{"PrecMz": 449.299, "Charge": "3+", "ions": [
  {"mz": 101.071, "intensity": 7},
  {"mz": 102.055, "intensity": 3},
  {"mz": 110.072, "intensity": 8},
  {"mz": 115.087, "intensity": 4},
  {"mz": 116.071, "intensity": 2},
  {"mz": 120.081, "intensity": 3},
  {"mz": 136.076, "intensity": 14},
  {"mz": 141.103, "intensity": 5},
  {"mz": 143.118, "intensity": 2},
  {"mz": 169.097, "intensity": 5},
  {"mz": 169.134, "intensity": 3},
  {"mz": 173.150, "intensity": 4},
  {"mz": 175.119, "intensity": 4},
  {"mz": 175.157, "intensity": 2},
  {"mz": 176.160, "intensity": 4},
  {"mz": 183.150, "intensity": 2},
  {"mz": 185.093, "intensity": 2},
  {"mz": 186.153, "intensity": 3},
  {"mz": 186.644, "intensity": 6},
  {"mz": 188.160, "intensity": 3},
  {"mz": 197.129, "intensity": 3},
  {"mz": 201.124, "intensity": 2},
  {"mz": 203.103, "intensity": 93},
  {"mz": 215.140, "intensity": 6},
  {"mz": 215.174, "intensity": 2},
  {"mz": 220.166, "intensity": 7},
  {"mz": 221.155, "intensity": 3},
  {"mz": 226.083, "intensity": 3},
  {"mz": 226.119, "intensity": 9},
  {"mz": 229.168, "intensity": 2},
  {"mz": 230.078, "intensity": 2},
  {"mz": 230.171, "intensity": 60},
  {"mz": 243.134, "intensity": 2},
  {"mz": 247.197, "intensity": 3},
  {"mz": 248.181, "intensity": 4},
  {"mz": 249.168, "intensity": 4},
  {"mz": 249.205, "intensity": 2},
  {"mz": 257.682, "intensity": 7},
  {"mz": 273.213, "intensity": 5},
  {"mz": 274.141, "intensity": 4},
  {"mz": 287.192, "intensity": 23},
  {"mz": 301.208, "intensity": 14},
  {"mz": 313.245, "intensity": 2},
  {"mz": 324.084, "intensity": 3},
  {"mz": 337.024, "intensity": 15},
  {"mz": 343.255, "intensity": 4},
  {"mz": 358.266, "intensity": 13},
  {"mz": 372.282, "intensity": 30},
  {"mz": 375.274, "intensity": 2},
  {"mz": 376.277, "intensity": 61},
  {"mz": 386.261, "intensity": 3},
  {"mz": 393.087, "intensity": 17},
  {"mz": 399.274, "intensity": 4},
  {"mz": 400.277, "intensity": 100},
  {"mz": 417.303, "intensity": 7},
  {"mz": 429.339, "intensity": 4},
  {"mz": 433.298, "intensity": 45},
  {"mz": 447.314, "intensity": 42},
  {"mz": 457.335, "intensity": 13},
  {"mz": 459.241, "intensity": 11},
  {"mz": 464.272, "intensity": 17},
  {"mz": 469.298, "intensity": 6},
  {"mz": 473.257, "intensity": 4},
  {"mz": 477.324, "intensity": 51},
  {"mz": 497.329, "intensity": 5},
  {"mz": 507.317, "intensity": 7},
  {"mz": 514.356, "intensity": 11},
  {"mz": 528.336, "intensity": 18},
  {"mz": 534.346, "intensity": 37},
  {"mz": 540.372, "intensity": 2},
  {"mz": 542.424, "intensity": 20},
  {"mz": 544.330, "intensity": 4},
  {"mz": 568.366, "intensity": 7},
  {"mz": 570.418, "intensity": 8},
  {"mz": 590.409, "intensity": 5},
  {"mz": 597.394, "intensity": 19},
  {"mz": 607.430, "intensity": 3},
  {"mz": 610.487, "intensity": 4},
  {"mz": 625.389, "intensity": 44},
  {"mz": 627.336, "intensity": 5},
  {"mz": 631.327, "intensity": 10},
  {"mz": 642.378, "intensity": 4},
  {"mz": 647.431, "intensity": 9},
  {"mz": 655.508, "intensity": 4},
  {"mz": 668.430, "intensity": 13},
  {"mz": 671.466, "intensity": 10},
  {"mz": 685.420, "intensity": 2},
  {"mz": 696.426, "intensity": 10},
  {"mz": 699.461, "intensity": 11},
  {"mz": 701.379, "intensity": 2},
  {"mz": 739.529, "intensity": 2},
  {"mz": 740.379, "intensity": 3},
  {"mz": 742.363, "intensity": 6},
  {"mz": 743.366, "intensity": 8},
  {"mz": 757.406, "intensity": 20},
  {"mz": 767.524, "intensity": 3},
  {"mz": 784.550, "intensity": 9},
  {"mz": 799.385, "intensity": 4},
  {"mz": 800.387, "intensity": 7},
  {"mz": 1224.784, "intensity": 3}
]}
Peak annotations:
| m/z | ion |
|---|---|
| 376.277 | y1 |
| 433.298 | y2 |
| 534.346 | y3 |
| 647.431 | y4 |
| 457.335 | b2 |
| 229.168 | b2++ |
| 570.418 | b3 |
| 699.461 | b4 |
| 358.266 | y1-H2O |
| 220.166 | b2-H2O++ |
| 429.339 | a2 |
| 542.424 | a3 |
| 671.466 | a4 |
| 102.055 | Imm-E |
| 230.171 | cleaved tag |
Peptide call: K(tmt)VLELTGK(tmt) [more likely than not, 75%] or (tmt)-KVLELTGK(tmt) [less likely, 10%]
Too few site-determining ions to place the modification firmly.
Species: Homo sapiens

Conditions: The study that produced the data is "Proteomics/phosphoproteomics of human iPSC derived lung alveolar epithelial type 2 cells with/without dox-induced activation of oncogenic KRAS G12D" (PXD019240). Organism(s): Homo sapiens. Proteins were proteolysed with trypsin. The spectra were recorded on Q Exactive HF-X. Fragments with a clear isotope pattern were recalculated as singly charged ions.